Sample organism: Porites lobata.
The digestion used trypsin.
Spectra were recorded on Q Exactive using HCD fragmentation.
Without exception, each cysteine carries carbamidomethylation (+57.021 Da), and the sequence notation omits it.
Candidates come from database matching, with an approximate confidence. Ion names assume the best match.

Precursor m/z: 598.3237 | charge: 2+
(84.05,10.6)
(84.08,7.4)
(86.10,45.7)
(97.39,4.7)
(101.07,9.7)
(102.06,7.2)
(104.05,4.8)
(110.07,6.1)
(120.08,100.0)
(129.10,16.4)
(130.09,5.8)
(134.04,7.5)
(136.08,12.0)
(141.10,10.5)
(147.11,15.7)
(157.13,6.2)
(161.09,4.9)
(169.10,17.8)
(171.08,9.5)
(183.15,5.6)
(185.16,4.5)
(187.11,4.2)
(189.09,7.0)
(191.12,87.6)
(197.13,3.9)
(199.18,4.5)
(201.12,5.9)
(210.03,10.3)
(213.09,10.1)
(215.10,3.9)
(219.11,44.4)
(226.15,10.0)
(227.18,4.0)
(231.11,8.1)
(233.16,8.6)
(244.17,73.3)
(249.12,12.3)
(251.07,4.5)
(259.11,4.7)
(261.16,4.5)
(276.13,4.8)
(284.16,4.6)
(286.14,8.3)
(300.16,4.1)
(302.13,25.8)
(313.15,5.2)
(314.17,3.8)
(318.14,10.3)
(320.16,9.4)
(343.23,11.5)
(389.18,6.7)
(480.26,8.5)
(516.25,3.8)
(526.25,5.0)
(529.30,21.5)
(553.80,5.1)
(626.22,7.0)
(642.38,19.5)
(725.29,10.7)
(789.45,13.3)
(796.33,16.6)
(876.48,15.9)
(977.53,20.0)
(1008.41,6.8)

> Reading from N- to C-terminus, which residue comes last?
It is lysine (K).

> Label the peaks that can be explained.
147.11: y1, 244.17: y2, 343.23: y3, 529.30: y5, 642.38: y6, 789.45: y7, 876.48: y8, 977.53: y9, 219.11: b2, 320.16: b3, 129.10: y1-H2O, 130.09: y1-NH3, 226.15: y2-H2O, 480.26: y9-H2O^2, 553.80: y10-H2O^2, 389.18: b4-H2O, 191.12: a2, 161.09: TS-CO internal, 171.08: TS-H2O internal, 189.09: TS internal, 197.13: VP internal, 231.11: FT-H2O internal, 233.16: FI-CO internal, 249.12: FT internal, 261.16: FI internal, 286.14: GEV internal, 300.16: IGE internal, 84.05: imm E-H2O, 84.08: imm K-NH3, 86.10: imm L/I, 102.06: imm E, 120.08: imm F

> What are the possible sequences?
  AFTSFIGEVPK 99%

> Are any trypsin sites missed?
None were missed.

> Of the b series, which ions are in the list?
b2 and b3.

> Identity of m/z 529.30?
m/z 529.30 = y5; the last 5 residues (GEVPK), charge 1+.